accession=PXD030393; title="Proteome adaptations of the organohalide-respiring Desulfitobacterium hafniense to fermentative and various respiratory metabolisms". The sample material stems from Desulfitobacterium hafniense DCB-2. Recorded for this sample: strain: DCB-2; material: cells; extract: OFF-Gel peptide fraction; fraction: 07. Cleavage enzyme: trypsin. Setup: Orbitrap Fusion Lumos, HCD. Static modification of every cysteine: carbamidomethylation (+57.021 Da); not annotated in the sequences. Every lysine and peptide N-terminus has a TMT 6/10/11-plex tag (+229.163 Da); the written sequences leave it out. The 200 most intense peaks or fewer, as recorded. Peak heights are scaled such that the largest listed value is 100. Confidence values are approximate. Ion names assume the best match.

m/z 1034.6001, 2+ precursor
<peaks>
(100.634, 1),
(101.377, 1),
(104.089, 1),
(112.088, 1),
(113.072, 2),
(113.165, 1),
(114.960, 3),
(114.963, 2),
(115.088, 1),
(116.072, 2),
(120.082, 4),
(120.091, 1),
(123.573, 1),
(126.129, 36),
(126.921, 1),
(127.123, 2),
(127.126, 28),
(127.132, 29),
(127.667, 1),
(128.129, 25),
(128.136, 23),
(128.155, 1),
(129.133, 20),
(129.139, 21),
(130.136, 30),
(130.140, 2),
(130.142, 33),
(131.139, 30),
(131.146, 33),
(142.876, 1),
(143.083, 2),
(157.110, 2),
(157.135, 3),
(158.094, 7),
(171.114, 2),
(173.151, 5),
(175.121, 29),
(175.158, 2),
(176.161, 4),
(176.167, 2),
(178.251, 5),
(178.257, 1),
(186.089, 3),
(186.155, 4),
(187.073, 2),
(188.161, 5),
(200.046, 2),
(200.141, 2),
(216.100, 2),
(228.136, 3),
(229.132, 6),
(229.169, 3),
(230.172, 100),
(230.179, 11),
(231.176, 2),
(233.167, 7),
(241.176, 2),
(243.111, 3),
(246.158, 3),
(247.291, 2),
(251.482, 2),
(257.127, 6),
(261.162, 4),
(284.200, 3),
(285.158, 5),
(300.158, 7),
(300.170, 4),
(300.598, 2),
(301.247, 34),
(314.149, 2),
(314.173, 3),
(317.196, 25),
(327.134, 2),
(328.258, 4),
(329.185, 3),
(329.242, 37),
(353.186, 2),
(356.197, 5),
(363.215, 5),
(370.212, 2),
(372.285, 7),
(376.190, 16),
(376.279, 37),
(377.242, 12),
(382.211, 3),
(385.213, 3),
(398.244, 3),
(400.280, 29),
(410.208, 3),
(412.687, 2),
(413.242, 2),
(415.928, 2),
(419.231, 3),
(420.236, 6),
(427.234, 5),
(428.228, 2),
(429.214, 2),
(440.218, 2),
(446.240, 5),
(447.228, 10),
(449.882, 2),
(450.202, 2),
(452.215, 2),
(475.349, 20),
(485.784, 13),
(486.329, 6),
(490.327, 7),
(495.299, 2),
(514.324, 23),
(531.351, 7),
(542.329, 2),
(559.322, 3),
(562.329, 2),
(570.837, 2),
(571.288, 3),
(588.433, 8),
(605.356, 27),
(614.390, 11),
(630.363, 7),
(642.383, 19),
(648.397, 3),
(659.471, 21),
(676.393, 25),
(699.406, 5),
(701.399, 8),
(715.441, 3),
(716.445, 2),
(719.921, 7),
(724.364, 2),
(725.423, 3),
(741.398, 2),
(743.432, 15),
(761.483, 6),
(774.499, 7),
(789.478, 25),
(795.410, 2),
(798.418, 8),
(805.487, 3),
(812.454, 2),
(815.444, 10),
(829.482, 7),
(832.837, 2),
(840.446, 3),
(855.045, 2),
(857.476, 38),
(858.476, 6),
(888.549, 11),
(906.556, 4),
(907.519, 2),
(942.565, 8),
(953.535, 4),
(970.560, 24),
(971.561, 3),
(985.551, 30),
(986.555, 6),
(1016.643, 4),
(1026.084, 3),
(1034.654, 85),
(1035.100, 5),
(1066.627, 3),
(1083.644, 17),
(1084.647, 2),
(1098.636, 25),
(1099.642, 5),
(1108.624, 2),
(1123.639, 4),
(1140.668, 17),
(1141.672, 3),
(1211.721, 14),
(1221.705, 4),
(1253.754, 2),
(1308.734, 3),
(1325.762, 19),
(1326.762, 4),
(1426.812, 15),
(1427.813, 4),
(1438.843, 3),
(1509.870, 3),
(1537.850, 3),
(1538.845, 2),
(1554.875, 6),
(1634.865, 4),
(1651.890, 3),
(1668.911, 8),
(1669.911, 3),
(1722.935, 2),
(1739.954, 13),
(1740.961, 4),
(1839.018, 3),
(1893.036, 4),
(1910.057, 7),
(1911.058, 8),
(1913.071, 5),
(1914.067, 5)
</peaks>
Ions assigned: y(1) (175.121), y(2) (246.158), y(3) (317.196), y(4) (446.240), y(5) (559.322), y(6) (630.363), y(7) (701.399), y(8) (815.444), y(10) (985.551), y(11) (1098.636), y(12) (1211.721), y(13) (1325.762), y(14) (1426.812), y(15) (1554.875), y(16) (1668.911), y(17) (1739.954), b(1) (329.242), b(2) (400.280), b(3) (514.324), b(4) (642.383), b(5) (743.432), b(6) (857.476), b(7) (970.560), b(8) (1083.644), b(9) (1140.668), b(10) (1253.754), b(12) (1438.843), b(13) (1509.870), y(1)-H2O (157.110), y(1)-NH3 (158.094), y(2)-NH3 (229.132), y(3)-NH3 (300.170), y(4)-H2O (428.228), y(4)-NH3 (429.214), y(8)-NH3 (798.418), y(13)-NH3 (1308.734), y(15)-NH3 (1537.850), y(16)-NH3 (1651.890), y(17)-NH3 (1722.935), b(5)-H2O (725.423), b(6)-NH3 (840.446), b(7)-NH3 (953.535), b(8)-NH3 (1066.627), b(9)-NH3 (1123.639), a(1) (301.247), a(2) (372.285), a(3) (486.329), a(4) (614.390), a(5) (715.441), a(6) (829.482), a(7) (942.565), parent-NH3^2 (1026.084), int(AA-CO) (115.088), int(AA) (143.083), int(LG) (171.114), int(AN) (186.089), int(NL-CO) (200.141), int(TN) (216.100), int(NL) (228.136), int(NQ) (243.111), int(NAA) (257.127), int(LLG) (284.200), int(GLN) (285.158), int(ANQ) (314.149), int(AIE) (314.173), int(TNL) (329.185), int(GLNA) (356.197), int(LNAA) (370.212), int(AAIE) (385.213), int(NLLG) (398.244), Imm-R-NH3 (112.088), tag ion (230.172), reporter (126.129), reporter (127.123), reporter (127.126), reporter (127.132), reporter (128.129), reporter (128.136), reporter (129.133), reporter (129.139), reporter (130.136), reporter (130.140), reporter (130.142), reporter (131.139), reporter (131.146), tag ion M+1 (231.176), a(5) M+1 (716.445), b(6) M+1 (858.476), b(7) M+1 (971.561), y(10) M+1 (986.555), b(8) M+1 (1084.647), y(11) M+1 (1099.642), b(9) M+1 (1141.672), y(13) M+1 (1326.762), y(14) M+1 (1427.813), y(15)-NH3 M+1 (1538.845), y(16) M+1 (1669.911), y(17) M+1 (1740.961)
Top hit: VANQTNLLGLNAAIEAAR
Confidence in the match: 99%
Also possible: n/a
Modifications: only the fixed ones; Molecular formula: C86[13C]4H155N26[15N]O28; Calculated monoisotopic mass: 2067.1639 Da; Precursor mass error: +10.5 ppm; Intensity explained: 66%; Bond coverage: 17 of 17; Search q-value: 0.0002; Protein: Methyl-accepting chemotaxis sensory transducer (Dhaf_4516, B8FWL9); Position in protein: 183-200; Species: Desulfitobacterium hafniense